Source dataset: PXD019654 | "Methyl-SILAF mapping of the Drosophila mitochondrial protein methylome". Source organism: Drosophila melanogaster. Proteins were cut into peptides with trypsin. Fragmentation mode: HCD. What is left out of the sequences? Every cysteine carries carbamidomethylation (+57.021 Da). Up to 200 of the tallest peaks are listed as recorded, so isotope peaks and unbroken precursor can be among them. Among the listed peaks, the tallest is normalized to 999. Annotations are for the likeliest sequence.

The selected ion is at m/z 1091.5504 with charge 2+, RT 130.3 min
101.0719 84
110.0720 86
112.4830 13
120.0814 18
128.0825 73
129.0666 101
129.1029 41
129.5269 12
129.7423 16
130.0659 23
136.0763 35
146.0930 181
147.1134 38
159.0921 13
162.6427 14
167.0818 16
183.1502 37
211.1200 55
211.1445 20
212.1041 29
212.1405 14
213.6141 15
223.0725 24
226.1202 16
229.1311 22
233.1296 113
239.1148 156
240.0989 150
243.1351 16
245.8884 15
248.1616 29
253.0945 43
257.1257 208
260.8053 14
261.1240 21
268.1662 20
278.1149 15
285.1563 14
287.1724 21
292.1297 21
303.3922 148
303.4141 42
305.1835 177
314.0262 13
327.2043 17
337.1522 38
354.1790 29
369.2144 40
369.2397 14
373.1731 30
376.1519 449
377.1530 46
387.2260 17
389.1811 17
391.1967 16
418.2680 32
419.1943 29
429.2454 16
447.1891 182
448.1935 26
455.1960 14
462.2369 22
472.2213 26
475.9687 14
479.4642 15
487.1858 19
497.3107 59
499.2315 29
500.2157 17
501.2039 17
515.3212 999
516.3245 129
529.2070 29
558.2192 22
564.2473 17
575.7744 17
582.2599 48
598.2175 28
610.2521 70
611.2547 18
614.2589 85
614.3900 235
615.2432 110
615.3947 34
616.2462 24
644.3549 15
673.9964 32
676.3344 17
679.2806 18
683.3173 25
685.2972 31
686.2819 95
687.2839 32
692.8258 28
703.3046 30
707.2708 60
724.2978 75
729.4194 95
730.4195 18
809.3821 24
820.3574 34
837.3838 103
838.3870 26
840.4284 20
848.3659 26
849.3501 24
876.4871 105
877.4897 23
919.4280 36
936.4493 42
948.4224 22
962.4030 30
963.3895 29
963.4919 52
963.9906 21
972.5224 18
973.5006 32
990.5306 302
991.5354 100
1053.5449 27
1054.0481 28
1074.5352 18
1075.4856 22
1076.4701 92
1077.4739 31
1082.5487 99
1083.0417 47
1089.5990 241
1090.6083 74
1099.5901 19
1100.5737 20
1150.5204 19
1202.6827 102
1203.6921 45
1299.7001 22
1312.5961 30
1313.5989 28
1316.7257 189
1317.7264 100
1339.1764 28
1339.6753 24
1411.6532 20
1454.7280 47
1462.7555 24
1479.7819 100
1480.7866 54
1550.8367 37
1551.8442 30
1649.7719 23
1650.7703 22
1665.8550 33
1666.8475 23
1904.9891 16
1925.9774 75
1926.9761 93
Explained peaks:
147.1134  y1 +K
248.1616  y2 +T
305.1835  y3 +G
418.2680  y4 +I
515.3212  y5 +P
614.3900  y6 +V
729.4194  y7 +D
876.4871  y8 +F
990.5306  y9 +N
1089.5990  y10 +V
1202.6827  y11 +L
1316.7257  y12 +N
1479.7819  y13 +Y
1550.8367  y14 +A
1665.8550  y15 +D
1925.9774  y17 +PY
963.4919  y17^2
257.1257  b2 +QQ
354.1790  b3 +P
703.3046  b6 +YDA
129.1029  y1-H2O
287.1724  y3-H2O
497.3107  y5-H2O
972.5224  y9-H2O
973.5006  y9-NH3
1299.7001  y12-NH3
1462.7555  y13-NH3
239.1148  b2-H2O
240.0989  b2-NH3
337.1522  b3-NH3
499.2315  b4-H2O
500.2157  b4-NH3
614.2589  b5-H2O
615.2432  b5-NH3
685.2972  b6-H2O
686.2819  b6-NH3
848.3659  b7-H2O
849.3501  b7-NH3
962.4030  b8-H2O
963.3895  b8-NH3
1075.4856  b9-H2O
1076.4701  b9-NH3
1649.7719  b14-H2O
101.0719  a1
229.1311  a2
1082.5487  precursor-H2O^2
183.1502  PI-CO internal
211.1445  PI internal
226.1202  QP internal
233.1296  PY-CO internal
261.1240  PY internal
268.1662  PIG internal
278.1149  YN internal
327.2043  NLV internal
369.2144  PIGT internal
376.1519  PYD internal
389.1811  QPY internal
391.1967  YNL internal
447.1891  PYDA internal
462.2369  AYNL internal
610.2521  PYDAY internal
724.2978  PYDAYN internal
120.0814  F immonium
136.0763  Y immonium
377.1530  PYD internal M+1
448.1935  PYDA internal M+1
516.3245  y5 M+1
611.2547  PYDAY internal M+1
615.3947  y6 M+1
616.2462  b5-NH3 M+1
687.2839  b6-NH3 M+1
730.4195  y7 M+1
877.4897  y8 M+1
963.9906  y17^2 M+1
991.5354  y9 M+1
1077.4739  b9-NH3 M+1
1083.0417  precursor-H2O^2 M+1
1090.6083  y10 M+1
1203.6921  y11 M+1
1317.7264  y12 M+1
1480.7866  y13 M+1
1551.8442  y14 M+1
1650.7703  b14-H2O M+1
1666.8475  y15 M+1
1926.9761  y17 M+1
Best hit: QQPYDAYNLVNFDVPIGTK
Est. probability: 99%
Modified residues: none
Elemental formula: C100H148N24O31
Theoretical neutral mass: 2181.0742 Da
Mass error: +5.5 ppm
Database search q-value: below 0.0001
From protein: Complex I-49kD (ND-49, Q9V4E0)
Location: 310-328
Taxon: Drosophila melanogaster